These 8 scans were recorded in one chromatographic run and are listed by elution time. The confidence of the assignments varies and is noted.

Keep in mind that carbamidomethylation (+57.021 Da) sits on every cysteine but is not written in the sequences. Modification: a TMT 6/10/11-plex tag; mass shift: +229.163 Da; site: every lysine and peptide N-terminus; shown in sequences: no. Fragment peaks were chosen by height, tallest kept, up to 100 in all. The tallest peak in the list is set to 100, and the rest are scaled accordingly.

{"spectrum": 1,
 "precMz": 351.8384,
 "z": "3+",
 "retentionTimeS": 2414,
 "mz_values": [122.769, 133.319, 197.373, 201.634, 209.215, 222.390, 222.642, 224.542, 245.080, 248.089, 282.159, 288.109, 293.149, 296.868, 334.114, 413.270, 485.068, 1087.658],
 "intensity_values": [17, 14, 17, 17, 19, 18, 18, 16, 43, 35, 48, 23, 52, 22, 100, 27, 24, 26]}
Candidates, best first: no peptide assigned

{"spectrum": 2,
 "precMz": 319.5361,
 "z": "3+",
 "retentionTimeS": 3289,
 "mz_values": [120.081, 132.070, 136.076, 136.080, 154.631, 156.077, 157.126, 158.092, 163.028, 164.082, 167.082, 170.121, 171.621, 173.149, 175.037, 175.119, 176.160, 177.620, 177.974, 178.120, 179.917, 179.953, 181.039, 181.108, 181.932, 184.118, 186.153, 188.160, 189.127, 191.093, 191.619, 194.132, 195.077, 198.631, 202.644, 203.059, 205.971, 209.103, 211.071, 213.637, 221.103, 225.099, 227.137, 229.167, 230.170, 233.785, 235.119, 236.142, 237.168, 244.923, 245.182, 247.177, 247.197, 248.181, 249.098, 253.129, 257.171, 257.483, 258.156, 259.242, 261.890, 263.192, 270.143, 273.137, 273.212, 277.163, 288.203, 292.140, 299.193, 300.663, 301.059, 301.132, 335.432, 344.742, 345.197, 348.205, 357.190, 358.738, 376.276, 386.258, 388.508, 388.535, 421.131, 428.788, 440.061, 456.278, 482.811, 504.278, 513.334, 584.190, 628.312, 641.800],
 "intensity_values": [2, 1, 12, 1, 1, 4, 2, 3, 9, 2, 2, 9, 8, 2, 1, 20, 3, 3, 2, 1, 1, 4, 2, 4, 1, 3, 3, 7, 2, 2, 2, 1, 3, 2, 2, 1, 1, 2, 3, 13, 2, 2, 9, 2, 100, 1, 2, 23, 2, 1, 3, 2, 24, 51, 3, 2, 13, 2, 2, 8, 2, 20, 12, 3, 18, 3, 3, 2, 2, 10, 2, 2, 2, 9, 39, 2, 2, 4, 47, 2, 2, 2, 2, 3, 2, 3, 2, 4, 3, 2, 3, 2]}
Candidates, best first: no peptide assigned

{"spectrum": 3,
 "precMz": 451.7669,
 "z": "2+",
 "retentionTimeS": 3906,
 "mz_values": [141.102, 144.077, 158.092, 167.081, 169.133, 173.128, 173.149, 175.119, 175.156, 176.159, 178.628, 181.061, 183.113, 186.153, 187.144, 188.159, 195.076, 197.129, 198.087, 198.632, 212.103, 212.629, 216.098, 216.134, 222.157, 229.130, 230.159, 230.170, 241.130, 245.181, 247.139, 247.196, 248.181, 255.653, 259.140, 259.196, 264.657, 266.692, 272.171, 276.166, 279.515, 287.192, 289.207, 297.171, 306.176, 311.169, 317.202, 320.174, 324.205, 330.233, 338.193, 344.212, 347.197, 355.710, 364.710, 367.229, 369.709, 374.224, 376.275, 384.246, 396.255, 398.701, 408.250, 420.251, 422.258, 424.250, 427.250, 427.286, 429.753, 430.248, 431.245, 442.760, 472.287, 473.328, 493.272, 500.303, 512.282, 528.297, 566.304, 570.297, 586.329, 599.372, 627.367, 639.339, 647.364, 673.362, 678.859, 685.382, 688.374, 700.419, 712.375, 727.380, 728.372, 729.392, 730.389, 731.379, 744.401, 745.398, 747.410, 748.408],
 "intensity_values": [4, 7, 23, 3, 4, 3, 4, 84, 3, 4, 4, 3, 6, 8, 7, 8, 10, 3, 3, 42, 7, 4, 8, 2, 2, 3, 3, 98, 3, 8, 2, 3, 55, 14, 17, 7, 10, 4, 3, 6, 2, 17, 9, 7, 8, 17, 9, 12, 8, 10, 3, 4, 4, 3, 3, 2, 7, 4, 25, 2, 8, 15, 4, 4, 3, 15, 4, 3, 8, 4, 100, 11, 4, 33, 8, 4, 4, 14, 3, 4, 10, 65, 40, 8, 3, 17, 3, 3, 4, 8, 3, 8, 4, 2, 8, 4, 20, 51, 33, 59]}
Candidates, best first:
* SGGPVTR (75%)
Peak identities:
175.119: y1
276.166: y2
472.287: y4
586.329: y6
317.202: b1
374.224: b2
431.245: b3
528.297: b4
627.367: b5
158.092: y1-NH3
259.140: y2-NH3
512.282: y5-NH3
289.207: a1
500.303: a4
599.372: a5
442.760: precursor-H2O++
212.103: internal GGP
311.169: internal GGPV
230.170: intact tag

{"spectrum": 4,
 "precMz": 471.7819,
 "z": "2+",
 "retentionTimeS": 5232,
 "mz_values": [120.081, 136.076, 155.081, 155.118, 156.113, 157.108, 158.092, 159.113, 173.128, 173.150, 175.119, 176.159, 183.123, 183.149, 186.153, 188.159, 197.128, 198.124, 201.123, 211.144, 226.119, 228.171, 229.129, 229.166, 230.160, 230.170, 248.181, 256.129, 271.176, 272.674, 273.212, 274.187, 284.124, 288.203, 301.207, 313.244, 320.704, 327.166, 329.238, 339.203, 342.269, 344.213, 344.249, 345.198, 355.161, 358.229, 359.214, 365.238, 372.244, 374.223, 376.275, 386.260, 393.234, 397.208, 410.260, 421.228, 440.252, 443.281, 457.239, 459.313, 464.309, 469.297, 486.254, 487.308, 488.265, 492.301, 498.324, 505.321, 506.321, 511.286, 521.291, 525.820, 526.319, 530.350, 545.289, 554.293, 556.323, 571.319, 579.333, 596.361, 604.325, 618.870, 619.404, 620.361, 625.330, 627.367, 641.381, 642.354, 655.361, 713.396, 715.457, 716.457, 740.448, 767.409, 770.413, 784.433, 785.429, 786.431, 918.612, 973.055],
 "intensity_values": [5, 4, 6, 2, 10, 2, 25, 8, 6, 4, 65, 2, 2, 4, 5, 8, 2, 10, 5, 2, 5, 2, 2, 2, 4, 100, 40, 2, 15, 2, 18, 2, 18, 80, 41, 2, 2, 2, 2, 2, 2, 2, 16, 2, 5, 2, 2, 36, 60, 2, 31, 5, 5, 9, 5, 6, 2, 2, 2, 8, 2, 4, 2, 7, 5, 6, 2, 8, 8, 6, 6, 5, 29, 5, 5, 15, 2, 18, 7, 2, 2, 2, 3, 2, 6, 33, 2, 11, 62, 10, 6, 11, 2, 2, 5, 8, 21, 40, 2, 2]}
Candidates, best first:
* AAPGELR (80%)
Peak identities:
175.119: y1
288.203: y2
571.319: y5
642.354: y6
301.207: b1
372.244: b2
469.297: b3
526.319: b4
655.361: b5
157.108: y1-H2O
158.092: y1-NH3
271.176: y2-NH3
457.239: y4-NH3
554.293: y5-NH3
625.330: y6-NH3
273.212: a1
344.249: a2
498.324: a4
627.367: a5
155.081: internal PG
226.119: internal APG
284.124: internal PGE
355.161: internal APGE
397.208: internal PGEL
230.170: intact tag

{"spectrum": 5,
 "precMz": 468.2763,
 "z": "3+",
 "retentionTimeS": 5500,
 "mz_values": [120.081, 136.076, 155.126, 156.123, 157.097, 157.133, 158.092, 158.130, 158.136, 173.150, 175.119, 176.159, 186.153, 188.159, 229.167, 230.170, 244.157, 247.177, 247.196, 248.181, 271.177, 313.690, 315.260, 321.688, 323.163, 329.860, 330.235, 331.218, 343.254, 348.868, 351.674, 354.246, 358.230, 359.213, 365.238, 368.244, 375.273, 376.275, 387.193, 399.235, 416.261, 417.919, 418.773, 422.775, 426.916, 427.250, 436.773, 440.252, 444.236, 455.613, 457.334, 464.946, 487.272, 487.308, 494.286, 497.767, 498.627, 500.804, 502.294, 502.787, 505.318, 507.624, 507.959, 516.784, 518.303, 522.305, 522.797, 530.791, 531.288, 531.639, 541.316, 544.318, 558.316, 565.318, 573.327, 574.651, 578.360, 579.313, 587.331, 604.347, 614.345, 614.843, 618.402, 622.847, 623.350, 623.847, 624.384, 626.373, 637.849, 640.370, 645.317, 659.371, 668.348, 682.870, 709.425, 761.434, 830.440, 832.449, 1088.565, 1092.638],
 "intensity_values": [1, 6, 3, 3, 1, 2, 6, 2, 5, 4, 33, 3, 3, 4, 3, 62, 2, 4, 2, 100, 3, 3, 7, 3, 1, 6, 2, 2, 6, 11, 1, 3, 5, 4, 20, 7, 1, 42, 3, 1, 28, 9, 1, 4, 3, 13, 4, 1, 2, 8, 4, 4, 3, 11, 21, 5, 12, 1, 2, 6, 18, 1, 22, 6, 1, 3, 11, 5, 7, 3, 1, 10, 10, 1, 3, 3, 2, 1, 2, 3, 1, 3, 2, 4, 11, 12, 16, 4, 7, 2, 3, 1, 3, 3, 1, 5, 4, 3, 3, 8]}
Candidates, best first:
* LLDTLSDQIR (45%)
Peak identities:
175.119: y1
416.261: y3
531.288: y4
832.449: y7
530.791: y9++
343.254: b1
158.092: y1-NH3
271.177: y2-NH3
399.235: y3-NH3
315.260: a1
230.170: intact tag

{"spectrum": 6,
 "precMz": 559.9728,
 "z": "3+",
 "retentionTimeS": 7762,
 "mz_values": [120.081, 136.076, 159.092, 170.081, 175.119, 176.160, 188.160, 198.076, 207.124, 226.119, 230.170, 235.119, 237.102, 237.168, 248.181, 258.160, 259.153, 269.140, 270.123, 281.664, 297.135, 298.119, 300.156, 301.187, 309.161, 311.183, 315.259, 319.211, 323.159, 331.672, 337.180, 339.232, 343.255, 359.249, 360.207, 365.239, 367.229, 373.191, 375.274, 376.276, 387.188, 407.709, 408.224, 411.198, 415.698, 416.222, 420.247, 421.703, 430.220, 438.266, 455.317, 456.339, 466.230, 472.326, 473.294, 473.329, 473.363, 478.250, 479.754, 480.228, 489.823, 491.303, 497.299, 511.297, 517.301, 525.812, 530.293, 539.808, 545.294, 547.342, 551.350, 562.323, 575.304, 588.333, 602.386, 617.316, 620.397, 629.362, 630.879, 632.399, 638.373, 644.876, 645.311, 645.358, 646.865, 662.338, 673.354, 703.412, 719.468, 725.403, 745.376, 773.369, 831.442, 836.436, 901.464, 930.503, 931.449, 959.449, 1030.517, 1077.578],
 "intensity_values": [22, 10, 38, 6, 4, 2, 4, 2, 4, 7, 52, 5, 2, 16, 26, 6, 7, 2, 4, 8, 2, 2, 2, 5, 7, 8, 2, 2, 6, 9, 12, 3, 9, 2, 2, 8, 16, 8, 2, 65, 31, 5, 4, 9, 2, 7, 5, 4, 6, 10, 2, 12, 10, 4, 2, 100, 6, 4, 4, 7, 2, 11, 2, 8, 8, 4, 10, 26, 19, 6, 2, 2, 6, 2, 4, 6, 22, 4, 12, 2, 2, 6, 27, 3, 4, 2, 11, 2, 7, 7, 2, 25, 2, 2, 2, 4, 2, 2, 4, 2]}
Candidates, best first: unidentified

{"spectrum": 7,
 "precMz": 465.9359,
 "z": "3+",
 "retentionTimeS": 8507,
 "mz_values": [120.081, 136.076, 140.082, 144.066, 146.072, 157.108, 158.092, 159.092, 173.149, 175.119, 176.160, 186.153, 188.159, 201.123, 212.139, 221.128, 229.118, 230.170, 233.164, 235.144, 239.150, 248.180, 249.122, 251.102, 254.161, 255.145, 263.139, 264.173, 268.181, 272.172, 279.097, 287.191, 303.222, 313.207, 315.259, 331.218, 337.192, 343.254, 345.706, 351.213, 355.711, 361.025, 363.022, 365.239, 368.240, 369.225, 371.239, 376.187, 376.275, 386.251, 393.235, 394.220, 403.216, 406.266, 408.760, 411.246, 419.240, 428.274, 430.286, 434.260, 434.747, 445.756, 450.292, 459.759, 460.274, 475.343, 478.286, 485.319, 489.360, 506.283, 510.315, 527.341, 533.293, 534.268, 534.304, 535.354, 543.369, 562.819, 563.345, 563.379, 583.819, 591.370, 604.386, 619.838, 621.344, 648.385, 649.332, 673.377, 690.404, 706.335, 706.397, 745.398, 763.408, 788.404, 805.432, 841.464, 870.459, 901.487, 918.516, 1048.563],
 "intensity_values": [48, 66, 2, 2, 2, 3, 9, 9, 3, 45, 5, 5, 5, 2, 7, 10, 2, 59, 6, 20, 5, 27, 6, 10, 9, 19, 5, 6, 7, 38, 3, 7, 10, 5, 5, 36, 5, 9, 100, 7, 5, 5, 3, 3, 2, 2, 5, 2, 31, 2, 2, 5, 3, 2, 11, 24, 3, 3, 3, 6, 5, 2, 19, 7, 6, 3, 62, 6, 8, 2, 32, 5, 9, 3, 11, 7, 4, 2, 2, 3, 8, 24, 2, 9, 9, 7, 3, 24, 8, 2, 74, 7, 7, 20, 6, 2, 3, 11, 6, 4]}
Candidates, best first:
* LTDFYPVRR (95%)
Peak identities:
175.119: y1
331.218: y2
430.286: y3
527.341: y4
264.173: y4++
690.404: y5
345.706: y5++
419.240: y6++
343.254: b1
706.397: b4
157.108: y1-H2O
158.092: y1-NH3
313.207: y2-H2O
510.315: y4-NH3
673.377: y5-NH3
337.192: y5-NH3++
315.259: a1
120.081: imm. F
136.076: imm. Y
230.170: intact tag

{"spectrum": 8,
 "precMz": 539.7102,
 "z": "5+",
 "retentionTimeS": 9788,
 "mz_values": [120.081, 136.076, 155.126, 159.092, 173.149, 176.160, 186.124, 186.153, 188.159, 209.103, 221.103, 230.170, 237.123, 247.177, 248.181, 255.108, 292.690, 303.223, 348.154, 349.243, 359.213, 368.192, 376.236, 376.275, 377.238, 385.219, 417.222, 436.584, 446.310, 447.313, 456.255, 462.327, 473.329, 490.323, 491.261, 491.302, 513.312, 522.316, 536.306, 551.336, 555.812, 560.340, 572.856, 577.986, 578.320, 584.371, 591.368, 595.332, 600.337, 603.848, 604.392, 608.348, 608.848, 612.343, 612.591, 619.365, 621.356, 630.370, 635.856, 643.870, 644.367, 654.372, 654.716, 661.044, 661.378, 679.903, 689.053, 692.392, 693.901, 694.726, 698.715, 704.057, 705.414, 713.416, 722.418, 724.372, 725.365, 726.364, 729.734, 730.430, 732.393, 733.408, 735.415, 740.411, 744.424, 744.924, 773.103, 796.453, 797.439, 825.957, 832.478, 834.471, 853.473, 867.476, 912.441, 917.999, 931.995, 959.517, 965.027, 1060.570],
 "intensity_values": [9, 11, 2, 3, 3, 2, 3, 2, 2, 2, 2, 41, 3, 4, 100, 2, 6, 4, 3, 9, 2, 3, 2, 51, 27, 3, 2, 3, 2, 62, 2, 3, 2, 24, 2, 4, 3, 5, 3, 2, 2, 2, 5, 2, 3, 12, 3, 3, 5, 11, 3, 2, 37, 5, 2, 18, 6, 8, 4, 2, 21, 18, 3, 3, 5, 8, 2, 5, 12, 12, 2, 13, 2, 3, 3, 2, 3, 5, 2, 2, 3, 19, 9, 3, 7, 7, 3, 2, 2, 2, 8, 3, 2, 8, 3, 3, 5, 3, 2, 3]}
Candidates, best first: not identified

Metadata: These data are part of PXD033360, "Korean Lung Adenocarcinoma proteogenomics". The sample comes from Homo sapiens. Experimental condition: material: lung tissue; clinical group: never-smoker lung adenocarcinoma without EGFR or ALK alteration; extract: tryptic peptides, high-pH reversed-phase fraction, global proteome; fraction: 1. The digestion used trypsin. The peptide ions were fragmented by HCD; the mass spectrometer was Q Exactive.